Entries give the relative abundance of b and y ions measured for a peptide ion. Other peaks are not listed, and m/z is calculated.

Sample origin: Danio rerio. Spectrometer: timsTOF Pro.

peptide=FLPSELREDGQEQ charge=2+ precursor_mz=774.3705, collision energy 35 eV
261.16 [27.7%] "b2"
276.12 [97.9%] "y2"
404.18 [51.1%] "y3"
461.20 [44.7%] "y4"
574.29 [29.8%] "b5"
576.23 [91.5%] "y5"
687.37 [21.3%] "b6"
843.47 [80.9%] "b7"
861.37 [68.1%] "y7"
972.51 [48.9%] "b8"
974.45 [44.7%] "y8"
1087.54 [100.0%] "b9"
1103.50 [25.5%] "y9"
1144.56 [51.1%] "b10"
1190.53 [42.6%] "y10"
1272.62 [19.2%] "b11"
1287.58 [78.7%] "y11"
1401.66 [21.3%] "b12"

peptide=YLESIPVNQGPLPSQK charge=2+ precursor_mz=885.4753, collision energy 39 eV
277.15 [77.4%] "b2"
362.20 [71.4%] "y3"
406.20 [100.0%] "b3"
459.26 [79.8%] "y4"
493.23 [85.7%] "b4"
606.31 [61.9%] "b5"
669.39 [71.4%] "y6"
703.37 [46.4%] "b6"
726.41 [26.2%] "y7"
802.43 [76.2%] "b7"
854.47 [40.5%] "y8"
916.48 [11.9%] "b8"
968.52 [10.7%] "y9"
1044.54 [10.7%] "b9"
1164.64 [28.6%] "y11"
1277.72 [10.7%] "y12"
1311.69 [13.1%] "b12"
1364.75 [51.2%] "y13"
1493.80 [45.2%] "y14"

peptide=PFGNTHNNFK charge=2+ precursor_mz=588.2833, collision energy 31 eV
245.13 [18.7%] "b2"
294.18 [67.0%] "y2"
302.15 [17.0%] "b3"
408.22 [51.1%] "y3"
416.19 [27.9%] "b4"
517.24 [3.7%] "b5"
522.27 [100.0%] "y4"
654.30 [15.0%] "b6"
659.33 [73.4%] "y5"
760.37 [22.0%] "y6"
768.34 [6.7%] "b7"
874.42 [11.4%] "y7"
882.39 [8.3%] "b8"
931.44 [36.6%] "y8"
1029.45 [8.9%] "b9"
1078.51 [4.0%] "y9"

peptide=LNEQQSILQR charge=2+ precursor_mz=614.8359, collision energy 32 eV
228.13 [11.3%] "b2"
303.18 [40.9%] "y2"
357.18 [24.8%] "b3"
416.26 [66.5%] "y3"
485.24 [5.2%] "b4"
529.35 [47.8%] "y4"
613.29 [24.8%] "b5"
616.38 [100.0%] "y5"
700.33 [20.0%] "b6"
744.44 [78.3%] "y6"
813.41 [11.7%] "b7"
872.49 [51.3%] "y7"
1001.54 [34.4%] "y8"
1115.58 [10.9%] "y9"

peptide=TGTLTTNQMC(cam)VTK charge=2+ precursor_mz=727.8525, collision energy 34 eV
248.16 [100.0%] "y2"
260.12 [77.6%] "b3"
507.26 [64.2%] "y4"
638.30 [13.4%] "y5"
766.36 [14.9%] "y6"
880.40 [71.6%] "y7"
948.45 [71.6%] "b9"
981.45 [37.3%] "y8"
1082.50 [14.9%] "y9"

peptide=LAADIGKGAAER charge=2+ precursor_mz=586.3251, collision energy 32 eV
256.17 [18.2%] "b3"
304.16 [16.1%] "y2"
371.19 [100.0%] "b4"
375.20 [34.3%] "y3"
446.24 [11.4%] "y4"
484.28 [11.0%] "b5"
503.26 [70.8%] "y5"
541.30 [16.5%] "b6"
631.35 [28.4%] "y6"
669.39 [9.3%] "b7"
688.37 [80.9%] "y7"
726.41 [28.8%] "b8"
797.45 [7.6%] "b9"
801.46 [29.2%] "y8"
868.49 [22.0%] "b10"
916.48 [15.3%] "y9"
987.52 [15.3%] "y10"
997.53 [13.6%] "b11"
1058.56 [15.3%] "y11"

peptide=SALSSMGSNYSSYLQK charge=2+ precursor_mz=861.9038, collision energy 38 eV
272.16 [57.1%] "b3"
275.17 [54.8%] "y2"
359.19 [25.0%] "b4"
388.26 [58.3%] "y3"
446.22 [40.5%] "b5"
551.32 [100.0%] "y4"
577.27 [36.9%] "b6"
634.29 [45.2%] "b7"
638.35 [50.0%] "y5"
721.32 [42.8%] "b8"
725.38 [56.0%] "y6"
835.36 [71.4%] "b9"
888.45 [14.3%] "y7"
998.42 [32.2%] "b10"
1002.49 [14.3%] "y8"
1085.46 [11.9%] "b11"
1089.52 [69.0%] "y9"
1146.54 [50.0%] "y10"
1277.58 [13.1%] "y11"
1364.62 [51.2%] "y12"

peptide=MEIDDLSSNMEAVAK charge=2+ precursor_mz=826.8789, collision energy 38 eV
218.15 [29.6%] "y2"
261.09 [20.8%] "b2"
317.22 [39.2%] "y3"
374.17 [73.6%] "b3"
388.26 [44.8%] "y4"
489.20 [69.6%] "b4"
517.30 [55.2%] "y5"
604.23 [72.8%] "b5"
648.34 [42.4%] "y6"
717.31 [100.0%] "b6"
762.38 [42.4%] "y7"
804.34 [24.8%] "b7"
849.41 [78.4%] "y8"
891.38 [12.0%] "b8"
936.45 [57.6%] "y9"
1005.42 [7.2%] "b9"
1049.53 [10.4%] "y10"
1136.46 [37.6%] "b10"
1164.56 [34.4%] "y11"
1279.58 [28.0%] "y12"
1392.67 [30.4%] "y13"

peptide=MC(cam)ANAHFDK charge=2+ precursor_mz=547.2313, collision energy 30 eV
262.14 [11.9%] "y2"
292.08 [21.4%] "b2"
363.12 [10.3%] "b3"
409.21 [33.8%] "y3"
477.16 [3.4%] "b4"
546.27 [39.6%] "y4"
548.20 [2.8%] "b5"
617.30 [25.9%] "y5"
685.25 [8.1%] "b6"
731.35 [38.5%] "y6"
802.38 [100.0%] "y7"
832.32 [4.6%] "b7"
947.35 [1.7%] "b8"
962.41 [50.4%] "y8"

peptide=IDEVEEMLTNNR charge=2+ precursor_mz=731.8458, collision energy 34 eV
229.12 [16.1%] "b2"
289.16 [16.5%] "y2"
358.16 [100.0%] "b3"
403.20 [50.2%] "y3"
457.23 [22.9%] "b4"
504.25 [46.2%] "y4"
586.27 [16.1%] "b5"
617.34 [39.8%] "y5"
715.31 [25.7%] "b6"
748.38 [34.9%] "y6"
846.35 [19.3%] "b7"
877.42 [12.9%] "y7"
959.44 [14.1%] "b8"
1006.46 [20.1%] "y8"
1060.49 [10.0%] "b9"
1105.53 [4.0%] "y9"
1234.57 [6.4%] "y10"
1349.60 [8.0%] "y11"

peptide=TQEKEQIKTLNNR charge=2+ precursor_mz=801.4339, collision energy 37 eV
230.11 [56.6%] "b2"
289.16 [49.4%] "y2"
359.16 [100.0%] "b3"
403.20 [48.2%] "y3"
487.25 [25.3%] "b4"
516.29 [20.5%] "y4"
616.29 [63.9%] "b5"
617.34 [96.4%] "y5"
744.35 [31.3%] "b6"
745.43 [41.0%] "y6"
857.44 [25.3%] "b7"
858.52 [12.0%] "y7"
985.53 [12.0%] "b8"
986.57 [63.9%] "y8"
1086.58 [24.1%] "b9"
1115.62 [12.0%] "y9"
1199.66 [56.6%] "b10"
1243.71 [10.8%] "y10"

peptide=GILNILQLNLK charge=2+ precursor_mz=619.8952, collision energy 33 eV
260.20 [6.0%] "y2"
284.20 [5.3%] "b3"
374.24 [16.2%] "y3"
398.24 [9.1%] "b4"
487.32 [28.4%] "y4"
511.32 [1.0%] "b5"
615.38 [61.2%] "y5"
624.41 [6.1%] "b6"
728.47 [100.0%] "y6"
752.47 [1.6%] "b7"
841.55 [17.8%] "y7"
865.55 [4.3%] "b8"
955.59 [56.5%] "y8"
1068.68 [10.1%] "y9"
1092.68 [1.8%] "b10"

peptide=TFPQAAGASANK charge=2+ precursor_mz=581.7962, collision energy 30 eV
261.16 [55.0%] "y2"
332.19 [22.0%] "y3"
346.18 [44.0%] "b3"
419.22 [39.0%] "y4"
474.23 [19.0%] "b4"
490.26 [42.0%] "y5"
545.27 [72.0%] "b5"
547.28 [31.0%] "y6"
618.32 [40.0%] "y7"
673.33 [28.0%] "b7"
689.36 [93.0%] "y8"
744.37 [52.0%] "b8"
817.42 [26.0%] "y9"
902.44 [57.0%] "b10"
914.47 [100.0%] "y10"

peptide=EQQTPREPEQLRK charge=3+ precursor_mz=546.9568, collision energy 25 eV
258.11 [7.7%] "b2"
303.21 [4.3%] "y2"
385.73 [10.7%] "y6++"
386.17 [7.4%] "b3"
416.30 [8.4%] "y3"
487.21 [5.8%] "b4"
528.30 [7.5%] "y8++"
544.36 [8.5%] "y4"
576.83 [100.0%] "y9++"
627.35 [50.6%] "y10++"
673.40 [8.2%] "y5"
691.38 [58.7%] "y11++"
740.37 [5.5%] "b6"
746.88 [6.2%] "b12++"
755.41 [9.9%] "y12++"
770.45 [9.9%] "y6"
869.41 [6.6%] "b7"
899.49 [5.5%] "y7"
966.46 [1.4%] "b8"